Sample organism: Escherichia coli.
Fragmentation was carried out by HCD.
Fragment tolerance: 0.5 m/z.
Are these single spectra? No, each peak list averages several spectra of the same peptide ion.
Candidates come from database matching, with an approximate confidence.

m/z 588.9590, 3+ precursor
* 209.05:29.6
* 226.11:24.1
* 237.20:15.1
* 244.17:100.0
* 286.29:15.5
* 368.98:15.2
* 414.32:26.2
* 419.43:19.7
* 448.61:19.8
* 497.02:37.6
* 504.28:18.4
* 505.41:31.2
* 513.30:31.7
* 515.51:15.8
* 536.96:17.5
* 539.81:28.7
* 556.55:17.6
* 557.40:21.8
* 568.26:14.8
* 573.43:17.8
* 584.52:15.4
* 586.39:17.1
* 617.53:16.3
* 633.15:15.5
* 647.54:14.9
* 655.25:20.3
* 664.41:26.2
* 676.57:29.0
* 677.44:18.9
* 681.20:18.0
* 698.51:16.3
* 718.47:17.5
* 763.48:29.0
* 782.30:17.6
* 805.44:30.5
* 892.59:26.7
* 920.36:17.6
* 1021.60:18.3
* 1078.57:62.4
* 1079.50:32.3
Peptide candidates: {"HVVTFNM[Oxidation]DEYVGLPK": "99%"}
Modifications: oxidation on M7 | Molecular formula: C80H121N19O24S | Intensity explained: 33% | Backbone bonds with an ion: 7 of 14 | Source protein: Glucosamine-6-phosphate deaminase (nagB, P0A759) | Protein positions: 65-79 | Species: Escherichia coli | Order not fixed by the main ion series: H1-V2, V3-N6, E9-Y10, G12-L13, P14-K15
Matched peaks:
y2 244.17
y4 414.32
y5 513.30
y7 805.44
y8 920.36
b2 237.20
b6 698.51
y2-H2O 226.11
a2 209.05
b11^2 or y6 676.57